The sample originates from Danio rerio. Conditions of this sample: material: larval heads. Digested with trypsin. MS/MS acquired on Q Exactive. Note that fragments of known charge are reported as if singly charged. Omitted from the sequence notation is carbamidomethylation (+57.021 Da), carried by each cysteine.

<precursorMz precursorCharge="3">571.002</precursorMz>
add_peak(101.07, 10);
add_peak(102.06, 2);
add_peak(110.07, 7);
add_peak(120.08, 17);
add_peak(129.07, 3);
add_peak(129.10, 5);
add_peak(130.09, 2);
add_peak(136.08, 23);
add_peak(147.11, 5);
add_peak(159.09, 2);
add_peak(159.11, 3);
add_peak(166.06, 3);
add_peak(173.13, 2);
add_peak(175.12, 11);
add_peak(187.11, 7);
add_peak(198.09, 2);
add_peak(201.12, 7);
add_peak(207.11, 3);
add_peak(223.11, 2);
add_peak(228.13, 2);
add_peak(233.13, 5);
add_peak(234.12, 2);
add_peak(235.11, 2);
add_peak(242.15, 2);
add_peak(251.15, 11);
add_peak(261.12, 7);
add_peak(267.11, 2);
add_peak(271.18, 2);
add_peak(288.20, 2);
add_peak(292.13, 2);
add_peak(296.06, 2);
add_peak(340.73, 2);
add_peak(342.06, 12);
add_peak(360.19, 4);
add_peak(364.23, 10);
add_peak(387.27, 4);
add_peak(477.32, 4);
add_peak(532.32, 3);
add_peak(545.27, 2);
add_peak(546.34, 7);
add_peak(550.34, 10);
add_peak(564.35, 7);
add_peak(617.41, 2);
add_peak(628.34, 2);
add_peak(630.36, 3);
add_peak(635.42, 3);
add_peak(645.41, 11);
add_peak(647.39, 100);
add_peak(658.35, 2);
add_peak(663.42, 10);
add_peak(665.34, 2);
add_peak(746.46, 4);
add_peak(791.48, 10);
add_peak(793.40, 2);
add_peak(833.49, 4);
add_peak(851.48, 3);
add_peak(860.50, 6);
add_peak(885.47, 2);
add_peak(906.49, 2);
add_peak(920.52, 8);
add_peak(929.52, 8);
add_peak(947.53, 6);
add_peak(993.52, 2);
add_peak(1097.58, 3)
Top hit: IHLLSVQSSVPYVLR
Posterior probability: 0.99
Mods: none | Formula: C79H131N21O21 | Calculated monoisotopic mass: 1709.9828 Da | Matched intensity: 75% | Source protein: Fgg protein (fgg, Q7ZVG7) | Taxon: Danio rerio | Neutral mass: 1709.984 Da
Peak assignments:
m/z 175.12: y1+
m/z 288.20: y2+
m/z 387.27: y3+
m/z 550.34: y4+
m/z 647.39: y5+
m/z 746.46: y6+
m/z 833.49: y7+
m/z 920.52: y8+
m/z 251.15: b2+
m/z 364.23: b3+
m/z 477.32: b4+
m/z 564.35: b5+
m/z 663.42: b6+
m/z 791.48: b7+
m/z 271.18: y2-NH3+
m/z 532.32: y4-H2O+
m/z 630.36: y5-NH3+
m/z 546.34: b5-H2O+
m/z 645.41: b6-H2O+
m/z 860.50: b8-H2O+
m/z 947.53: b9-H2O+
m/z 635.42: a6+
m/z 159.11: internal SV-CO
m/z 173.13: internal LS-CO
m/z 187.11: internal SV
m/z 201.12: internal LS
m/z 228.13: internal VQ
m/z 233.13: internal PY-CO
m/z 261.12: internal PY
m/z 360.19: internal VPY
m/z 101.07: immonium Q
m/z 110.07: immonium H
m/z 136.08: immonium Y